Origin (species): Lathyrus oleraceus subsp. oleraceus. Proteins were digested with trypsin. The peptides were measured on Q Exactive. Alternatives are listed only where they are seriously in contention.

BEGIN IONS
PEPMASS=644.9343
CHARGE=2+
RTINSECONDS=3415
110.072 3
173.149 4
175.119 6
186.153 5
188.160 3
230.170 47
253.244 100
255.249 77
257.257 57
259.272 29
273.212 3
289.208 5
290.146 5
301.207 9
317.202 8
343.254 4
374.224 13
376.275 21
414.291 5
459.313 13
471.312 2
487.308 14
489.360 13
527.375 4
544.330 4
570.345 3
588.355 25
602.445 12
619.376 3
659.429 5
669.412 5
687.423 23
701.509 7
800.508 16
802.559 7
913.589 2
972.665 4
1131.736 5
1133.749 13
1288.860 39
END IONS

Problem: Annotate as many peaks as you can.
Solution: 376.275 is y1 | 489.360 is y2 | 602.445 is y3 | 701.509 is y4 | 802.559 is y5 | 972.665 is y7 | 317.202 is b1 | 374.224 is b2 | 487.308 is b3 | 588.355 is b4 | 687.423 is b5 | 800.508 is b6 | 913.589 is b7 | 570.345 is b4-H2O | 669.412 is b5-H2O | 289.208 is a1 | 459.313 is a3 | 659.429 is a5 | 1288.860 is p | 230.170 is intact tag

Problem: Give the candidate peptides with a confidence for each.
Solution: [+229.1629]-SGITVILK[+229.1629] [99%]

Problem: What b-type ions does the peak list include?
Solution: b1, b2, b3, b4, b5, b6 and b7.